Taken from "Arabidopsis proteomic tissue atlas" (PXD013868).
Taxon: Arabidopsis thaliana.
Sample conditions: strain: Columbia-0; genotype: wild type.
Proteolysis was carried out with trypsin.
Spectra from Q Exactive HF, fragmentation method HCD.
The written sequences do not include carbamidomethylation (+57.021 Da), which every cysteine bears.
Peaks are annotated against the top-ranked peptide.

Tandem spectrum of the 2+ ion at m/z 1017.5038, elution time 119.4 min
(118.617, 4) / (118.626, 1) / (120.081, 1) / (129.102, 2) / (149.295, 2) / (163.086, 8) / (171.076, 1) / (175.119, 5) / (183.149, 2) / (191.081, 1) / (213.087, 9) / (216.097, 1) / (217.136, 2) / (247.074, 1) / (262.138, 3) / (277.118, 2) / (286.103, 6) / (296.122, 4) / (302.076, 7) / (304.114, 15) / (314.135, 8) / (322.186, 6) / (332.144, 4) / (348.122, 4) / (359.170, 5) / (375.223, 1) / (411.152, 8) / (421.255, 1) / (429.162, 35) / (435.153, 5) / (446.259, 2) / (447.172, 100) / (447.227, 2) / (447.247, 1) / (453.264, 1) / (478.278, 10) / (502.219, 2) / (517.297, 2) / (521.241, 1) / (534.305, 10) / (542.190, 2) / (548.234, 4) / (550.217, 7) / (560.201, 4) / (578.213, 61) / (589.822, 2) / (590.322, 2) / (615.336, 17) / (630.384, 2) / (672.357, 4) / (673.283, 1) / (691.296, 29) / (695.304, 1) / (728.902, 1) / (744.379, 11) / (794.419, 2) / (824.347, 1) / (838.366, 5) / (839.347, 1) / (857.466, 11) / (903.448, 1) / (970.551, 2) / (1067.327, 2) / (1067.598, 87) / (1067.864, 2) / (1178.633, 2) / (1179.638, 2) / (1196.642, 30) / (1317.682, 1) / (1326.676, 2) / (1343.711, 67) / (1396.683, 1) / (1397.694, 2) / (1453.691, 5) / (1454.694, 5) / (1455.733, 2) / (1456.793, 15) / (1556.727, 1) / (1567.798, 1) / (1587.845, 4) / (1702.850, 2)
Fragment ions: imm. F = 120.08 | y1 = 175.12 | b2-H2O = 213.09 | int DM = 247.07 | int FE = 277.12 | int STD-H2O = 286.10 | int STD = 304.11 | b3-H2O = 314.14 | y2 = 322.19 | b3 = 332.14 | int TDM = 348.12 | y3 = 421.26 | b4-H2O = 429.16 | int STDM = 435.15 | b4 = 447.17 | y4 = 478.28 | int MIFE = 521.24 | y9^2+ = 534.31 | a5 = 550.22 | b5-H2O = 560.20 | b5 = 578.21 | y10-H2O^2+ = 589.82 | y10-H2O^2+ 13C = 590.32 | y5 = 615.34 | y11^2+ = 672.36 | b6-H2O = 673.28 | b6 = 691.30 | y12^2+ = 728.90 | y6 = 744.38 | y13^2+ = 794.42 | b7 = 838.37 | y7 = 857.47 | y8 = 970.55 | y9 = 1067.60 | y10-H2O = 1178.63 | y10-H2O 13C = 1179.64 | y10 = 1196.64 | y11-NH3 = 1326.68 | y11 = 1343.71 | y12 = 1456.79 | b13 = 1556.73 | y13 = 1587.85 | y14 = 1702.85
What it could be:
  (ac)-TSTDMIFEPILEHGVFR 99%
Chemical formula: C92H140N22O28S
Precursor error: +0.1 ppm
Explained intensity: 86%
Bonds covered: 14 of 16